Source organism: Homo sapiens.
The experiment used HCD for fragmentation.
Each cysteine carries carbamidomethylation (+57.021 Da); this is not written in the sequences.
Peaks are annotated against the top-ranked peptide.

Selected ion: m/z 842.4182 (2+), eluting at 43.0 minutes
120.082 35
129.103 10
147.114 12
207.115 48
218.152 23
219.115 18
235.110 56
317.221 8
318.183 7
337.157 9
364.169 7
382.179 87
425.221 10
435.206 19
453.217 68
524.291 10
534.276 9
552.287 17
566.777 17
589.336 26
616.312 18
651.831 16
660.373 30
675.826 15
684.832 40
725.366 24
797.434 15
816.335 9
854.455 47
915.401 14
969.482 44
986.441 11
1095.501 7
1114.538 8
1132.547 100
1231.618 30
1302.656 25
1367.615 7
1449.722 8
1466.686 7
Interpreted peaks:
147.114: y1
218.152: y2
317.221: y3
589.336: y6
660.373: y7
797.434: y8
854.455: y9
969.482: y10
1132.547: y11
566.777: y11^2
1231.618: y12
616.312: y12^2
1302.656: y13
651.831: y13^2
1449.722: y14
725.366: y14^2
235.110: b2
382.179: b3
453.217: b4
552.287: b5
1095.501: b10
1367.615: b13
1466.686: b14
129.103: y1-H2O
1114.538: y11-H2O
364.169: b3-H2O
435.206: b4-H2O
534.276: b5-H2O
207.115: a2
425.221: a4
524.291: a5
219.115: int. FA
318.183: int. FAV
120.082: imm. F
Candidate: SFFAVYDGHAGSQVAK
Conf.: 99%
Mods: none; Chemical formula: C77H110N20O23; Monoisotopic mass: 1682.8053 Da; Precursor mass error: +9.8 ppm; Bonds covered: 12 of 15; Protein match: Protein phosphatase 1A (PPM1A, P35813); Protein positions: 54-69; Order not fixed by the main ion series: S1-F2, G11-Q13